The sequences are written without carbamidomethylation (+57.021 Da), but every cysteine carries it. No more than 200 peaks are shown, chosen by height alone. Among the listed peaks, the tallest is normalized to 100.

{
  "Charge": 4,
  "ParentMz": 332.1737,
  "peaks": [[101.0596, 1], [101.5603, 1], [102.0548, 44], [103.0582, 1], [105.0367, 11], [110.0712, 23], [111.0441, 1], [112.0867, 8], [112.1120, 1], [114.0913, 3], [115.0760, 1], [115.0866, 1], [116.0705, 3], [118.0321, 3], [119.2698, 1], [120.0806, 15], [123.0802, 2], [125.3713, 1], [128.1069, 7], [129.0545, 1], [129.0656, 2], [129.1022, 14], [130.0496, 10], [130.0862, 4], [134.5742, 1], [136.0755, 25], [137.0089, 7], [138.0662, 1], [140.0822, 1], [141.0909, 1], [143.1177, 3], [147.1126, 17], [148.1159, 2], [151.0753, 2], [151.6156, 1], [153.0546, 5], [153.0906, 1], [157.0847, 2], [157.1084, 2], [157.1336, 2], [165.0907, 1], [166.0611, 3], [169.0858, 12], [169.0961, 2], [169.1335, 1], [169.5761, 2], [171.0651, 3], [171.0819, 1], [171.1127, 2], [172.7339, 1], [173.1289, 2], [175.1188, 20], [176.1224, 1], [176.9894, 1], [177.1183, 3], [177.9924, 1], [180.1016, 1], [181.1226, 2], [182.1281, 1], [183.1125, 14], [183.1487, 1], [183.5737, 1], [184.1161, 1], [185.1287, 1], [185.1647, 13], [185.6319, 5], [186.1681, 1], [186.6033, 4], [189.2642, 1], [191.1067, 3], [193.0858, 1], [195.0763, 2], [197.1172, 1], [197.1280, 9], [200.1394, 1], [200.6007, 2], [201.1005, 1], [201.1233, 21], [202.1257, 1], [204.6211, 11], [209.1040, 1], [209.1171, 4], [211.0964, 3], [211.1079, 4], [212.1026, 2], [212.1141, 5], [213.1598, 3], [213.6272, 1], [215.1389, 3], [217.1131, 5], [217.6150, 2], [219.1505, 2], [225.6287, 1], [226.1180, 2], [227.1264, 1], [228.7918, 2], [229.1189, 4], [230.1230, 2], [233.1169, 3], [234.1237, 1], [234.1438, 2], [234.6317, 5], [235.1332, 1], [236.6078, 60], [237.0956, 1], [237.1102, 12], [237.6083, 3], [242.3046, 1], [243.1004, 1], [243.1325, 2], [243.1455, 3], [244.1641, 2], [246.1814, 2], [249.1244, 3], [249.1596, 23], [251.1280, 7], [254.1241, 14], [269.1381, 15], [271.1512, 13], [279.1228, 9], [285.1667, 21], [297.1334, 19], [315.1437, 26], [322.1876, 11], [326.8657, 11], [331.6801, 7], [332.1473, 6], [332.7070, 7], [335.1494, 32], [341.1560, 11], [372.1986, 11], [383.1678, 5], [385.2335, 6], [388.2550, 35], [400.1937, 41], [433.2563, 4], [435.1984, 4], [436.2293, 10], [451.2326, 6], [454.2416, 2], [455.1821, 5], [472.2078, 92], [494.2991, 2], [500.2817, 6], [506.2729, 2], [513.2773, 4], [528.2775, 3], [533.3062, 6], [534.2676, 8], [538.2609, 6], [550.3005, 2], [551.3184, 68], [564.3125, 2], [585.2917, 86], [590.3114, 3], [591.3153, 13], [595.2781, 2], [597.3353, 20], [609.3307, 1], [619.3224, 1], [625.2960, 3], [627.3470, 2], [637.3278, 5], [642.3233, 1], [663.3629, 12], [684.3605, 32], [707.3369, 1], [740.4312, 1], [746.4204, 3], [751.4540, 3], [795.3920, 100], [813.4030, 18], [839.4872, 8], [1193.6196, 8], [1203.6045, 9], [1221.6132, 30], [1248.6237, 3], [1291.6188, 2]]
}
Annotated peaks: 102.0548 (imm. E) | 103.0582 (imm. E isotope) | 110.0712 (imm. H) | 112.0867 (imm. R-NH3) | 157.1084 (y1-H2O+) | 175.1188 (y1+) | 176.1224 (y1+ isotope) | 185.1647 (internal VI-CO) | 186.1681 (internal VI-CO isotope) | 200.6007 (b3++) | 201.1005 (b3++ isotope) | 201.1233 (internal EV-CO) | 202.1257 (internal EV-CO isotope) | 211.1079 (internal EV-H2O) | 213.1598 (internal VI) | 215.1389 (internal EL-CO) | 228.7918 (y5+++) | 229.1189 (internal EV) | 236.6078 (y3++) | 237.1102 (y3++ isotope) | 243.1325 (internal EL) | 254.1241 (b2-NH3+) | 271.1512 (b2+) | 335.1494 (y2+) | 372.1986 (a3+) | 383.1678 (b3-NH3+) | 400.1937 (b3+) | 455.1821 (y3-NH3+) | 472.2078 (y3+) | 513.2773 (b4+) | 528.2775 (internal RELE) | 585.2917 (y4+) | 625.2960 (b5-NH3+) | 642.3233 (b5+) | 684.3605 (y5+) | 795.3920 (y6-H2O+) | 813.4030 (y6+) | 1193.6196 (y9-H2O+)
Shortlist:
1. NRELEVIHCR, probability 99%
PTMs: only the fixed ones
Chemical formula: C54H92N20O17S
Matched intensity: 48%
Bond coverage: 8 of 9
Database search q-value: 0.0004
Neutral mass: 1324.666 Da
Order not fixed by the main ion series: N1-R2

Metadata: Sample organism: Nicotiana benthamiana. The sample: material: leaf nuclear fractions and isolated Cajal bodies; extract: fluorescence-activated sorted nuclei and particles, crosslink reversed; method: label-free, Orbitrap Exploris 480, top20 HCD; pooled peak list. The digesting enzyme was trypsin. Fragment m/z values are singly charged equivalents where a charge could be assigned, and as recorded otherwise.